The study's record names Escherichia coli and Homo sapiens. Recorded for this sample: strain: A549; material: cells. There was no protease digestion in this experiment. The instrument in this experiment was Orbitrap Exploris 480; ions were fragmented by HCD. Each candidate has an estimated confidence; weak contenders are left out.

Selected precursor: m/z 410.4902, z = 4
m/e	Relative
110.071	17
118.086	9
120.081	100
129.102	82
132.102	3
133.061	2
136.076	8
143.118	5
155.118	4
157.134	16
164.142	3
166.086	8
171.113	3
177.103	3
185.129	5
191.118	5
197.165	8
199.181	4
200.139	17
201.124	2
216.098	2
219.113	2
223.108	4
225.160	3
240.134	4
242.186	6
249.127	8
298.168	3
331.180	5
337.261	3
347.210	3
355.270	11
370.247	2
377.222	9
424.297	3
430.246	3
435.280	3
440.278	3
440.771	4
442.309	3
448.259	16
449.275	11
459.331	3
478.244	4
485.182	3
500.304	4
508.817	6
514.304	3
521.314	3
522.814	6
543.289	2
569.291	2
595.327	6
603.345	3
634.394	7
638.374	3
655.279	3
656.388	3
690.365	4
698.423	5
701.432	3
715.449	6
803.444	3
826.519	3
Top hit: KLISQQKAFFAKMV (0.99)
Mods: none | Formula: C77H127N19O18S | Intensity explained: 48% | Source protein: T-complex protein 1 subunit eta (CCT7, Q99832) | Position in protein: 166-179 | Organism: Homo sapiens
Fragment annotation:
y(1): 118.086
y(2): 249.127
y(3): 377.222
y(4): 448.259
y(5): 595.327
y(5)++: 298.168
b(2): 242.186
b(3): 355.270
b(6): 698.423
b(7): 826.519
b(9)++: 522.814
y(4)-H2O: 430.246
b(2)-NH3: 225.160
b(3)-H2O: 337.261
b(4)-H2O: 424.297
b(8)-H2O++: 440.278
b(8)-NH3++: 440.771
b(9)-NH3++: 514.304
internal-AF-CO: 191.118
internal-KA: 200.139
internal-IS: 201.124
internal-SQ: 216.098
internal-AF: 219.113
internal-AKM: 331.180
internal-KAF: 347.210
immonium F: 120.081